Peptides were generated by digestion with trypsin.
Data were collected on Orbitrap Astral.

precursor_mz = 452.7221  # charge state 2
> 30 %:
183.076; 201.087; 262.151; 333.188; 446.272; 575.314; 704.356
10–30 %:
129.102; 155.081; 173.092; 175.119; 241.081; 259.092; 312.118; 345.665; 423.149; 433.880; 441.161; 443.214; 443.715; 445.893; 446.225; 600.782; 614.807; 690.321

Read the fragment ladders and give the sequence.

The precursor sits at m/z 452.7221 with charge 2+, so the neutral mass is 903.430 Da.

The y series goes from the C-terminus, and its starting value is water plus a proton (19.018):
y1 175.119: +156.101 = R
y2 262.151: +87.032 = S
y3 333.188: +71.037 = A
y4 446.272: +113.084 = L/I
y5 575.314: +129.042 = E
y6 704.356: +129.042 = E
Subtracting the last y ion from MH+: 200.08 = possibly A + E (order not shown)

These singly charged ions give only part of the sequence: [gap 200.08]EELASR. L is written for L/I.

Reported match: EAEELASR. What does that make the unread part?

EA accounts for the 200.08 gap (calc. 200.080).
Peptide mass: 903.430 Da (calculated).

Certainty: 99%
Fragment ions: 173.092 a_2; 175.119 y_1; 183.076 b_2-H2O; 201.087 b_2; 241.081 internal EE-H2O; 259.092 internal EE; 262.151 y_2; 312.118 b_3-H2O; 333.188 y_3; 441.161 b_4-H2O; 443.214 internal AEEL; 443.715 parent-H2O++; 446.272 y_4; 575.314 y_5; 704.356 y_6